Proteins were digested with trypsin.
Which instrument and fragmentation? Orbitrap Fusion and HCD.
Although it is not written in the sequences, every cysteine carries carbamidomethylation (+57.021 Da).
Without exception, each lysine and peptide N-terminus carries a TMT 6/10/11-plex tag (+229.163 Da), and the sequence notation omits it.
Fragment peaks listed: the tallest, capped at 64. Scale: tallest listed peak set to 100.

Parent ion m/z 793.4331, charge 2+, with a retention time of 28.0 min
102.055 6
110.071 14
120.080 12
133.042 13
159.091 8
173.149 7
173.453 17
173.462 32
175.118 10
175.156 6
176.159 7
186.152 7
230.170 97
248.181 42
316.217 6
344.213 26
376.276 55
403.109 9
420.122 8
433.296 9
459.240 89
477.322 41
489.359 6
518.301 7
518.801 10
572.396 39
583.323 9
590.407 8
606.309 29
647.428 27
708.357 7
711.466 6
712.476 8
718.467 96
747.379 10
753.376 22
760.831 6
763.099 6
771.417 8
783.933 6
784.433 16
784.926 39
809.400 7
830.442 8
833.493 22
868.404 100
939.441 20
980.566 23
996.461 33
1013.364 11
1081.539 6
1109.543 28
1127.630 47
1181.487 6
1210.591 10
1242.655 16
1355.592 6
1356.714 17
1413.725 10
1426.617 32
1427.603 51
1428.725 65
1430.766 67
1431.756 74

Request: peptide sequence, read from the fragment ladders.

With a charge of 2+, the precursor at m/z 793.4331 amounts to 1584.852 Da as a neutral molecule.

y ions read from the C-terminal end; the starting point is water plus a proton (19.018):
y1 376.276: +357.258 = K(+229.16)
y2 477.322: +101.046 = T
y3 590.407: +113.085 = L/I
y4 647.428: +57.021 = G
y5 718.467: +71.039 = A
y6 833.493: +115.026 = D
y7 980.566: +147.073 = F
y8 1127.630: +147.064 = F
y9 1242.655: +115.025 = D
Beyond the last y ion, up to the whole peptide (MH+): 343.20 = N with the terminal +229.16

Reading from the N-terminal end, the b series starts at a proton (1.007):
b1 344.213: +343.206 = N with the terminal +229.16
b2 459.240: +115.027 = D
b3 606.309: +147.069 = F
b4 753.376: +147.067 = F
b5 868.404: +115.028 = D
b6 939.441: +71.037 = A
b7 996.461: +57.020 = G
b8 1109.543: +113.082 = L/I
b9 1210.591: +101.048 = T
From the last b ion up to MH+ less water: 357.26 = K(+229.16)

Answer: the peptide is NDFFDAGITK, with calculated mass 1584.855 Da. The masses do not tell L from I, so that choice is not read from the ladders.

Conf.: 99%
Assignments:
376.28  y1
477.32  y2
590.41  y3
647.43  y4
718.47  y5
833.49  y6
980.57  y7
1127.63  y8
1242.66  y9
344.21  b1
459.24  b2
606.31  b3
753.38  b4
868.40  b5
939.44  b6
996.46  b7
1109.54  b8
1210.59  b9
572.40  y3-18
316.22  a1
784.43  p-18^2
784.93  p-17^2
120.08  immonium F
230.17  intact tag